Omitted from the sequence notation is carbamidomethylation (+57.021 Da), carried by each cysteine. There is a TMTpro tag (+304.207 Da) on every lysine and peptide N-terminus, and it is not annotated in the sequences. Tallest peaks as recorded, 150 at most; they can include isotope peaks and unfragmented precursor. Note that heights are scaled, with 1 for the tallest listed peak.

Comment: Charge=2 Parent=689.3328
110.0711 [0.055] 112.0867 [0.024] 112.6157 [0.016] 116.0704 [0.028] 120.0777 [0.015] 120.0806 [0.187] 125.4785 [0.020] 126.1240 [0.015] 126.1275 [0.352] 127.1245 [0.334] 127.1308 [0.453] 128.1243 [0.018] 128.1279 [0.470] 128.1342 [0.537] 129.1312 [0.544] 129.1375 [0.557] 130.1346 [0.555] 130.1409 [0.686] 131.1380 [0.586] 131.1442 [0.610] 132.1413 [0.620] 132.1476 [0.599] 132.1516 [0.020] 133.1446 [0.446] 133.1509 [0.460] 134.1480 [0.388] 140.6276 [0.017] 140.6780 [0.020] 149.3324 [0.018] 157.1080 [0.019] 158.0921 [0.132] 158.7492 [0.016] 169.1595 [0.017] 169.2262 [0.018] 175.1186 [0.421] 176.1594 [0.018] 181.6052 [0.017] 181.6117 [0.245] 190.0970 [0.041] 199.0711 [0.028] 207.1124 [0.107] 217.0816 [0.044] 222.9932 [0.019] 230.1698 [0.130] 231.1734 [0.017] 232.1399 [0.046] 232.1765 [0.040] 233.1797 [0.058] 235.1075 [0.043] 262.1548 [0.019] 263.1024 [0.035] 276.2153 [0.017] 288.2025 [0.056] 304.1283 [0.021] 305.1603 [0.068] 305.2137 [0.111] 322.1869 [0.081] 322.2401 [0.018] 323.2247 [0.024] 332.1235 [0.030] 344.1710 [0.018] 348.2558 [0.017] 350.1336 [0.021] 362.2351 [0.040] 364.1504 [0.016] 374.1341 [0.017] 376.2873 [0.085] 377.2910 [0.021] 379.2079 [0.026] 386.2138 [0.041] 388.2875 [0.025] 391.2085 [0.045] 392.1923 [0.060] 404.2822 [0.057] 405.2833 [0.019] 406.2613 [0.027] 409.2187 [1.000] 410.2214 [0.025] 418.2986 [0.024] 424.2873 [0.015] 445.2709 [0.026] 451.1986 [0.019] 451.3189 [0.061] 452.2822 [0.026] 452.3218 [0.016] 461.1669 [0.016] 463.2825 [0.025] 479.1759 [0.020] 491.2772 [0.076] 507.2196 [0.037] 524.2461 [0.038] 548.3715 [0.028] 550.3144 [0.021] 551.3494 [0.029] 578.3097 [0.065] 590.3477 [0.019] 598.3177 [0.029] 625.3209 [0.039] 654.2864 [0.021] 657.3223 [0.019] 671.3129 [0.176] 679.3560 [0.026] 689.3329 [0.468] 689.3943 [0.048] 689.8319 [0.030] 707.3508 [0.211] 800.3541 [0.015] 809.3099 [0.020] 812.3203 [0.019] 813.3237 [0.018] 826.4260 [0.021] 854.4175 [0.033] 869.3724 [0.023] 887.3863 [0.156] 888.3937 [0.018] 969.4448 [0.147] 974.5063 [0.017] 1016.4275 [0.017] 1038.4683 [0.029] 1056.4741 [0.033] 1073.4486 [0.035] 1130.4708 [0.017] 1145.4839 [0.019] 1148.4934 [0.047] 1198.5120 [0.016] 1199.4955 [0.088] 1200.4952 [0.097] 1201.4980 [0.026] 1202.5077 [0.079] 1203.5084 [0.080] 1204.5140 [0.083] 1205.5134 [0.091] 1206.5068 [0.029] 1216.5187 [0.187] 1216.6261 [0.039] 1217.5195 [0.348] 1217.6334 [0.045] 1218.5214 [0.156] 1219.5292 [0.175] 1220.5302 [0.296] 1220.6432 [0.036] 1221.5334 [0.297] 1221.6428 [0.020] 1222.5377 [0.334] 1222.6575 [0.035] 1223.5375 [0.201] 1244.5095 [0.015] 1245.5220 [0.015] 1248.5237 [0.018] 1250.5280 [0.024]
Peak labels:
  175.1186 y1 +R
  322.1869 y2 +F
  409.2187 y3 +S
  524.2461 y4 +D
  671.3129 y5 +F
  800.3541 y6 +E
  887.3863 y7 +S
  1016.4275 y8 +E
  362.2351 b1 +G
  491.2772 b2 +E
  578.3097 b3 +S
  707.3508 b4 +E
  854.4175 b5 +F
  969.4448 b6 +D
  1056.4741 b7 +S
  157.1080 y1-18
  158.0921 y1-17
  305.1603 y2-17
  391.2085 y3-18
  392.1923 y3-17
  507.2196 y4-17
  654.2864 y5-17
  869.3724 y7-18
  1038.4683 b7-18
  463.2825 a2
  550.3144 a3
  679.3560 a4
  826.4260 a5
  689.3329 precursor^2
  199.0711 internal-ES-18
  207.1124 internal-SF-28
  217.0816 internal-ES
  235.1075 internal-SF
  263.1024 internal-FD
  332.1235 internal-FDS-18
  350.1336 internal-FDS
  364.1504 internal-SEF
  479.1759 internal-SEFD
  112.0867 imm. R-17
  120.0806 imm. F
  305.2137 cleaved tag
  126.1240 tag reporter
  126.1275 tag reporter
  127.1245 tag reporter
  127.1308 tag reporter
  128.1243 tag reporter
  128.1279 tag reporter
  128.1342 tag reporter
  129.1312 tag reporter
  129.1375 tag reporter
  130.1346 tag reporter
  130.1409 tag reporter
  131.1380 tag reporter
  131.1442 tag reporter
  132.1413 tag reporter
  132.1476 tag reporter
  132.1516 tag reporter
  133.1446 tag reporter
  133.1509 tag reporter
  134.1480 tag reporter
  410.2214 y3+i
  689.8319 precursor^2+i
  888.3937 y7+i
Suggested sequence: GESEFDSFR
Confidence in the match: 0.99
Modifications: only the fixed ones
Molecular formula: C54[13C]7H89N13[15N]2O21
Monoisotopic mass: 1376.6533 Da
Precursor error: -1.6 ppm
Species: Homo sapiens
Order not shown by the fragments: none

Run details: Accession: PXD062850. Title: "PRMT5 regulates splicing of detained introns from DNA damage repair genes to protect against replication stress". Taxon: Homo sapiens. Sample conditions: material: Merkel cell carcinoma cells. Protease used: trypsin. MS2 spectra: HCD, acquired on Orbitrap Eclipse.